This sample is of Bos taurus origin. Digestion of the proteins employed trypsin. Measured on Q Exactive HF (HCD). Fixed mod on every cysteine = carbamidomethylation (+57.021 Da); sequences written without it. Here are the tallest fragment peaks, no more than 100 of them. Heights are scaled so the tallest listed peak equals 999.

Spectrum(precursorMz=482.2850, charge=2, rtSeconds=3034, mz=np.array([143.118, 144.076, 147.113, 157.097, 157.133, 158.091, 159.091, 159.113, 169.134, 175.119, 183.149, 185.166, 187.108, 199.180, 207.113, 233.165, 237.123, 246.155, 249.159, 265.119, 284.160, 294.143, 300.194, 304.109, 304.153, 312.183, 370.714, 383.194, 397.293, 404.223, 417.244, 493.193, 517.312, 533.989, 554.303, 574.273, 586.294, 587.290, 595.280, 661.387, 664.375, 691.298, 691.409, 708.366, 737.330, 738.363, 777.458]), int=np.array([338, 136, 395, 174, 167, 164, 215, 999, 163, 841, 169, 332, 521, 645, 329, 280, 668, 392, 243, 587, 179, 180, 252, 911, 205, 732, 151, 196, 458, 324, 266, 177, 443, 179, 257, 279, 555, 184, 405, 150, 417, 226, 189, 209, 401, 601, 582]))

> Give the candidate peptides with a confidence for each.
SVLFITQR [0.99]

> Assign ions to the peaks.
159.113 [a2], 175.119 [y1], 777.458 [y6], 187.108 [b2], 517.312 [y4], 664.375 [y5], 404.223 [y3], 300.194 [b3], 158.091 [y1-NH3], 661.387 [b6]